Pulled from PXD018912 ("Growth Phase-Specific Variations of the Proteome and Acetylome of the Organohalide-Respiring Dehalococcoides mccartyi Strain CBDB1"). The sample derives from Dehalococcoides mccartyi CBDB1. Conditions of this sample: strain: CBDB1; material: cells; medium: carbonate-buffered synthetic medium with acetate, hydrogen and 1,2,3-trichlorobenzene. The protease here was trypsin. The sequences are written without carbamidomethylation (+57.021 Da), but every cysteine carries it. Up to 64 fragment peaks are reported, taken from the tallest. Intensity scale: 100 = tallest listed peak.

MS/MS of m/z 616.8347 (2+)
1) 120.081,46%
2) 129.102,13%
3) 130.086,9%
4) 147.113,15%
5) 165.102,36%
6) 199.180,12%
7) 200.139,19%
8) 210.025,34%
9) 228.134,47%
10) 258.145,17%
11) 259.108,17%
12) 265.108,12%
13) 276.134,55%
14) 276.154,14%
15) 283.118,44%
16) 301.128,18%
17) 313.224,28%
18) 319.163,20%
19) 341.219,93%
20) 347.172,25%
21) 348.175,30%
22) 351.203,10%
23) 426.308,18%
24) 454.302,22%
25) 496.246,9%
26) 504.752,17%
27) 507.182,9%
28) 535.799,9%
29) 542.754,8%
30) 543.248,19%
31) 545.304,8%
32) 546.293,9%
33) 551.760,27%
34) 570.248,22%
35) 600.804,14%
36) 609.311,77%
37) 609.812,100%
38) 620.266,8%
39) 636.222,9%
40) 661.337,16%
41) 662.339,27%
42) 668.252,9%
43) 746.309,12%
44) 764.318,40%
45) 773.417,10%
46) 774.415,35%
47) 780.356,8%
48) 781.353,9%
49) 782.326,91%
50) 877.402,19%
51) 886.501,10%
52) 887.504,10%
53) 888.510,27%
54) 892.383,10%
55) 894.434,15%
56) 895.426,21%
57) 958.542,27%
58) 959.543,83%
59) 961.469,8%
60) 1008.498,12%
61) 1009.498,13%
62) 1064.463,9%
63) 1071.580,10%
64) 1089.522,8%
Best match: FQAILDNQGVK, very likely
Mods: none
Molecular formula: C55H89N15O17
Monoisotopic mass: 1231.6561 Da
Intensity explained: 14%
Bond coverage: 5 of 10
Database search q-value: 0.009
Protein match: Protein GrpE (grpE, A0A916KN20)
Protein positions: 114-124
Species: Dehalococcoides mccartyi
Neutral mass: 1231.655 Da
Stretches of unproven order: F1-Q2, L5-D6, N7-V10
Labelled peaks:
276.134,b2
120.081,immonium F
347.172,b3
259.108,b2-NH3
147.113,y1
129.102,y1-H2O
773.417,y7
887.504,y8 isotope
886.501,y8
130.086,y1-NH3
545.304,y5